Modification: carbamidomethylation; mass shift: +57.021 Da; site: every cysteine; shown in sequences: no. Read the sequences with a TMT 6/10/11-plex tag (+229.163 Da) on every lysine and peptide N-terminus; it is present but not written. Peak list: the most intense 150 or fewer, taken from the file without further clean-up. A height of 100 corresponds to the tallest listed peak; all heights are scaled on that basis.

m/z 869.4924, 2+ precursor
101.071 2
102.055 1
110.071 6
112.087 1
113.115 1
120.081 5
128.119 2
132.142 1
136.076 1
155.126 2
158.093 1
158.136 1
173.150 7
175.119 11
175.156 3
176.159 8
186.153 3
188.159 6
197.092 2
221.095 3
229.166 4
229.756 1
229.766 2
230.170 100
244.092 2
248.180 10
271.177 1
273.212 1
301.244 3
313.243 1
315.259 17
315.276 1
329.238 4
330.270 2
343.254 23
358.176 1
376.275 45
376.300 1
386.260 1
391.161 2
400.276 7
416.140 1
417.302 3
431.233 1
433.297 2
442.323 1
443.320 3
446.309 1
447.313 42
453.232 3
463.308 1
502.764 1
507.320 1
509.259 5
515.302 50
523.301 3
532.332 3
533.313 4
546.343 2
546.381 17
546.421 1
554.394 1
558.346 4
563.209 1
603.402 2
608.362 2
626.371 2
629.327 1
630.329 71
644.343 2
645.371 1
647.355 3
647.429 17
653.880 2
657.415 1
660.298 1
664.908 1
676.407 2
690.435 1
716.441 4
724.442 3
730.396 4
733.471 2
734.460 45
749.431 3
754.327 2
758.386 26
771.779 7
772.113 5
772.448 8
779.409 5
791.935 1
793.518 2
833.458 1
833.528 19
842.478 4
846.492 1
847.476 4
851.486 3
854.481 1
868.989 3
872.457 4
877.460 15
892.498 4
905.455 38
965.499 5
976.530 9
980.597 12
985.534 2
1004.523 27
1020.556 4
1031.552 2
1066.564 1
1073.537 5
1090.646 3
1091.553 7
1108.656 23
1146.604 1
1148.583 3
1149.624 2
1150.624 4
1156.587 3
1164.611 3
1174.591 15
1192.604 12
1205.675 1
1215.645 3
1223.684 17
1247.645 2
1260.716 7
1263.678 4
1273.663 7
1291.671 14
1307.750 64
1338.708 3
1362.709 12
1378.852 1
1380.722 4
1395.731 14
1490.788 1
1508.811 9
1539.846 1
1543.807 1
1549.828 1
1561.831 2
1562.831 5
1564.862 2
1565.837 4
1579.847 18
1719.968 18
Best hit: LGDDQFVSTVAK
Match probability: 99%
Runners-up: -
Calculated monoisotopic mass: 1736.9714 Da
Intensity explained: 65%
Bond coverage: 11 of 11
Neutral mass: 1736.970 Da
Stretches of unproven order: none
Interpreted peaks:
y1+ +K 376.28
y2+ +A 447.31
y3+ +V 546.38
y4+ +T 647.43
y5+ +S 734.46
y6+ +V 833.53
y7+ +F 980.60
y8+ +Q 1108.66
y9+ +D 1223.68
y10+ +D 1338.71
y11+ +G 1395.73
b1+ +L 343.25
b2+ +G 400.28
b3+ +D 515.30
b4+ +D 630.33
b5+ +Q 758.39
b6+ +F 905.46
b7+ +V 1004.52
b8+ +S 1091.55
b9+ +T 1192.60
b10+ +V 1291.67
b11+ +A 1362.71
y8-H2O+ 1090.65
y9-H2O+ 1205.68
b8-H2O+ 1073.54
b9-H2O+ 1174.59
b10-H2O+ 1273.66
a1+ 315.26
a5+ 730.40
a6+ 877.46
a7+ 976.53
a9+ 1164.61
a10+ 1263.68
internal DQ 244.09
internal DQF 391.16
internal GDDQ 416.14
Imm-Q 101.07
Imm-F 120.08
tag ion 230.17

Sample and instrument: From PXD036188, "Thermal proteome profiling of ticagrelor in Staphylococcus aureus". Sample: Staphylococcus aureus. Recorded for this sample: tmt mix: ticagrelor doses and temperatures (2D thermal proteome profiling). The enzyme used for digestion was trypsin. Instrument | Q Exactive.